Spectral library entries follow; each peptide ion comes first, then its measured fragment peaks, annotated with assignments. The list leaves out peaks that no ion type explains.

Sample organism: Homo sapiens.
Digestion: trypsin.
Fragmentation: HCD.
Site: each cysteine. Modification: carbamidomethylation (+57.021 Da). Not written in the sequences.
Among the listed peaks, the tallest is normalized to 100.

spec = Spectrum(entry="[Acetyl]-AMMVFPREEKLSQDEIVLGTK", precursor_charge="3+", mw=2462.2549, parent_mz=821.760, peakList={104.053: (100, "M immonium"), 120.081: (8, "F immonium"), 129.103: (29, "y(1)-H2O"), 147.113: (20, "y(1)"), 231.117: (8, "int MV"), 243.134: (11, "int EI"), 245.096: (92, "b(2)"), 248.161: (11, "y(2)"), 305.182: (39, "y(3)"), 376.137: (97, "b(3)"), 418.268: (25, "y(4)"), 475.206: (44, "b(4)"), 640.341: (9, "int PREEK"), 678.847: (8, "b(11)-H2O(2+)"), 687.851: (19, "b(11)(2+)"), 740.395: (25, "y(19)(3+)"), 784.077: (25, "y(20)(3+)"), 815.761: (9, "prec-H2O(3+)"), 816.083: (28, "prec-NH3(3+)"), 874.492: (11, "y(8)"), 921.505: (40, "y(16)(2+)"), 986.523: (11, "y(17)-NH3(2+)"), 995.037: (83, "y(17)(2+)"), 1002.543: (9, "y(9)"), 1044.568: (63, "y(18)(2+)"), 1089.580: (31, "y(10)"), 1110.093: (36, "y(19)(2+)"), 1261.607: (10, "b(10)")})
Reliability: 0.99

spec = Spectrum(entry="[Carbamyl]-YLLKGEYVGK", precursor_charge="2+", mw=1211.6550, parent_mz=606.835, peakList={84.081: (55, "K-NH3 immonium"), 86.097: (61, "L/I immonium"), 129.102: (100, "y(1)-H2O"), 130.086: (31, "y(1)-NH3"), 136.075: (59, "Y immonium"), 147.112: (40, "y(1)"), 179.081: (51, "a(1)"), 186.123: (17, "y(2)-H2O"), 187.108: (8, "y(2)-NH3"), 204.134: (57, "y(2)"), 207.076: (84, "b(1)"), 242.186: (13, "int LK"), 303.201: (12, "y(3)"), 320.159: (43, "b(2)"), 350.133: (17, "int GEY"), 466.266: (9, "y(4)"), 478.231: (10, "int KGEY"), 577.298: (13, "y(5)-H2O"), 652.328: (38, "y(6)"), 780.425: (32, "y(7)"), 893.508: (23, "y(8)")})
Reliability: 0.99

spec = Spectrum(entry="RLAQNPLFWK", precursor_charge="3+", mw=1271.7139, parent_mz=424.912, peakList={101.071: (34, "Q immonium"), 120.080: (65, "F immonium"), 129.102: (34, "y(1)-H2O"), 130.086: (35, "y(1)-NH3"), 147.112: (63, "y(1)"), 159.091: (67, "W immonium"), 183.149: (41, "int PL-CO"), 211.144: (16, "int PL"), 242.196: (10, "a(2)"), 270.192: (38, "b(2)"), 306.161: (27, "int FW-CO"), 313.234: (36, "a(3)"), 333.191: (46, "y(2)"), 334.153: (28, "int FW"), 341.228: (84, "b(3)"), 345.700: (16, "y(5)(2+)"), 358.212: (23, "int PLF"), 441.291: (15, "a(4)"), 469.287: (96, "b(4)"), 480.257: (65, "y(3)"), 555.331: (13, "a(5)"), 566.300: (12, "b(5)-NH3"), 583.331: (100, "b(5)"), 593.341: (46, "y(4)"), 690.395: (58, "y(5)")})
Reliability: 0.99

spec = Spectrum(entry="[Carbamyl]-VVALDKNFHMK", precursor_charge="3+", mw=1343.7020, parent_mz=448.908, peakList={110.071: (35, "H immonium"), 115.087: (100, "a(1)"), 120.081: (43, "F immonium"), 129.102: (86, "y(1)-H2O"), 130.086: (16, "y(1)-NH3"), 143.082: (49, "b(1)"), 143.118: (17, "int VA-CO"), 147.113: (32, "y(1)"), 171.113: (21, "int VA"), 242.150: (14, "b(2)"), 278.153: (25, "y(2)"), 460.228: (18, "y(7)(2+)"), 516.768: (30, "y(8)(2+)"), 552.287: (87, "y(9)(2+)"), 601.822: (37, "y(10)(2+)"), 676.328: (19, "y(5)"), 919.444: (31, "y(7)"), 1032.532: (13, "y(8)")})
Reliability: 0.99

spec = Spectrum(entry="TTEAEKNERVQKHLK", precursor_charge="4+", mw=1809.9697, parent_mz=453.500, peakList={102.055: (17, "E immonium"), 110.072: (9, "H immonium"), 129.103: (100, "y(1)-H2O"), 130.087: (59, "y(1)-NH3"), 147.113: (30, "y(1)"), 175.108: (33, "a(2)"), 185.092: (13, "b(2)-H2O"), 203.103: (36, "b(2)"), 231.098: (15, "int TE"), 260.197: (10, "y(2)"), 448.997: (8, "prec-H2O(4+)"), 449.249: (8, "prec-H2O(4+) isotope"), 493.952: (21, "y(12)(3+)"), 536.966: (30, "y(13)(3+)"), 570.649: (50, "y(14)(3+)"), 576.337: (16, "y(9)(2+)"), 640.385: (12, "y(10)(2+)"), 704.905: (10, "y(11)(2+)"), 740.424: (24, "y(12)(2+)")})
Reliability: 0.99